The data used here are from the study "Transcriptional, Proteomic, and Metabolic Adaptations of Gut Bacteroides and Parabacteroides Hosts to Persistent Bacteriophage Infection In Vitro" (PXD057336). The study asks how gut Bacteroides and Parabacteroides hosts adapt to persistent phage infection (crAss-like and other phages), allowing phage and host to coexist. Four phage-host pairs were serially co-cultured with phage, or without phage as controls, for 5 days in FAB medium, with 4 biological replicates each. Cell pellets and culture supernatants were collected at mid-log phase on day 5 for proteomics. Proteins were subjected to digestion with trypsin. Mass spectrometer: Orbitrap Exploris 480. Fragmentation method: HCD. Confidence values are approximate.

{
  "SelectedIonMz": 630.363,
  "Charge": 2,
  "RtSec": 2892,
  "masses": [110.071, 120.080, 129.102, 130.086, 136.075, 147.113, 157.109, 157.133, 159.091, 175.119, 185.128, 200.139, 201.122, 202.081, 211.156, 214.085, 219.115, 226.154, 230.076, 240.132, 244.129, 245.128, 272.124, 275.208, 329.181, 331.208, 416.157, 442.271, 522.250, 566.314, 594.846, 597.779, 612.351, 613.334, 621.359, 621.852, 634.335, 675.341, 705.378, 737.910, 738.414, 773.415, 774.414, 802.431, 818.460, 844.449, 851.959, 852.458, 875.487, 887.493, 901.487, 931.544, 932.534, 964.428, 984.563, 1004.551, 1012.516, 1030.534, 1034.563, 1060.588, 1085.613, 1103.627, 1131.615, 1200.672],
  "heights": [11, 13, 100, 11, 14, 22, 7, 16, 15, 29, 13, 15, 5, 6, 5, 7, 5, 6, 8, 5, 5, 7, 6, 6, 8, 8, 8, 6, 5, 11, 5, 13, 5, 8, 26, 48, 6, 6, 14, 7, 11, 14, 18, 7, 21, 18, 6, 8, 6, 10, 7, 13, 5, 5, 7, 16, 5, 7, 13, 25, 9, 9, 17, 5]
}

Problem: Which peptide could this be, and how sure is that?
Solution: KPFIVQTDGVR, 0.98

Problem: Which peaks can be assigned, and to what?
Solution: 120.080 [imm. F], 157.109 [y1-H2O+], 175.119 [y1+], 226.154 [b2+], 272.124 [int. DGV], 331.208 [y3+], 566.314 [y10++], 621.359 [precursor-H2O++], 621.852 [precursor-NH3++], 675.341 [y6+], 774.414 [y7+], 887.493 [y8+], 1034.563 [y9+], 1131.615 [y10+]
Another precursor seems to contribute: AKEIIATVSAEK/2 at m/z 630.36, with 147.113 [y1+], 200.139 [b2+], 329.181 [b3+], 705.378 [y7+], 818.460 [y8+], 931.544 [y9+], 1060.588 [y10+]